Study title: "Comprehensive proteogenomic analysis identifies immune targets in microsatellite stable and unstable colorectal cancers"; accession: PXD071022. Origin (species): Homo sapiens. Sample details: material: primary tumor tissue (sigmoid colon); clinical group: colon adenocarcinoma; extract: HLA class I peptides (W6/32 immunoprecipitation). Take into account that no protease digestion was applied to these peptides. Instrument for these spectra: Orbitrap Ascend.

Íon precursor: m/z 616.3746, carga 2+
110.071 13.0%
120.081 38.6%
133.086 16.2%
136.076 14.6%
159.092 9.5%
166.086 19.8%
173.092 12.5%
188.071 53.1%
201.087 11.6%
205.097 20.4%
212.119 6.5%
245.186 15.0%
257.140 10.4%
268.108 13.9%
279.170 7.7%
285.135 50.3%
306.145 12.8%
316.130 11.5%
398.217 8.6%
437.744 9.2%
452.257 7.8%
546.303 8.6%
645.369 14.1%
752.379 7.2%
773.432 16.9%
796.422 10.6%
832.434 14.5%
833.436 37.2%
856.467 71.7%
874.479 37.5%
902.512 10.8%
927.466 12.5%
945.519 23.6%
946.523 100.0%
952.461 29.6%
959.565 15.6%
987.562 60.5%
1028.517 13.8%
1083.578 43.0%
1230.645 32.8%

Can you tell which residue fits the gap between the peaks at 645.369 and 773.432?
The gap is 128.063, which matches glutamine (Q), residue mass 128.059.

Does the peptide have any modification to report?
None.

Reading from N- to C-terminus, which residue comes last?
L/I (leucine or isoleucine).

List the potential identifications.
RFIEVQTLLL
Conf.: 0.99
Other contenders: none in contention

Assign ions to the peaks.
imm(F) 120.081
y2 245.186
b7^2 437.744
b4 546.303
b5 645.369
b6 773.432
b7-18 856.467
b7 874.479
a8 959.565
b8 987.562

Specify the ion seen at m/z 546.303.
At m/z 546.303: b4, corresponding to the first 4 residues (RFIE), charge 1+.

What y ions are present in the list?
y2.

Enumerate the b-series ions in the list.
b4, b5, b6, b7 and b8.